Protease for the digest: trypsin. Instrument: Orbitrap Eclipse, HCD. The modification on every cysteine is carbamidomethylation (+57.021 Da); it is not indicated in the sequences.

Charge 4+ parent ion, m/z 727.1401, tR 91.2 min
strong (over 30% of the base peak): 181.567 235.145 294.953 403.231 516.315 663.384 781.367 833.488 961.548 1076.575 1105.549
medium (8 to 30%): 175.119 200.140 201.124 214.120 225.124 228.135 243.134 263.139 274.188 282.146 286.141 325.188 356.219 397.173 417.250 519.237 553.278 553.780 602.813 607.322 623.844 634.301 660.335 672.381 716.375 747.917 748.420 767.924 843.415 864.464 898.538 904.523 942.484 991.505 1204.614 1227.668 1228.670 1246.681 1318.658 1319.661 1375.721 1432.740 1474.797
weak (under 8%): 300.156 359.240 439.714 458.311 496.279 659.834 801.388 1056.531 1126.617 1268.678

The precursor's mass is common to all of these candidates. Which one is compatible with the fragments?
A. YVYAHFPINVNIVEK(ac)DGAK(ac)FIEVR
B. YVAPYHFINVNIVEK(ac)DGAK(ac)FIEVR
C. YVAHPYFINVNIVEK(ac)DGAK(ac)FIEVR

Candidate A. Compare the matched b and y ions: 26 for A, 24 for B and 24 for C.

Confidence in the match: highly likely
Matched peaks: 175.12 y1, 274.19 y2, 403.23 y3, 516.32 y4, 663.38 y5, 833.49 y6, 417.25 y6²⁺, 904.52 y7, 961.55 y8, 1076.58 y9, 1246.68 y10, 623.84 y10²⁺, 1375.72 y11, 1474.80 y12, 263.14 b2, 634.30 b5, 781.37 b6, 439.71 b7²⁺, 991.51 b8, 1105.55 b9, 553.28 b9²⁺, 1204.61 b10, 602.81 b10²⁺, 1318.66 b11, 659.83 b11²⁺, 716.38 b12²⁺, 1228.67 y10-H2O, 235.15 a2, 200.14 int. IN-CO, 214.12 int. NV, 225.12 int. IE-H2O, 228.14 int. IN, 243.13 int. IE, 282.15 int. EK(ac)-H2O, 286.14 int. K(ac)D, 300.16 int. EK(ac), 325.19 int. PIN, 519.24 int. YAHF, 553.78 b9²⁺ 13C, 660.34 b11²⁺ 13C, 1319.66 b11 13C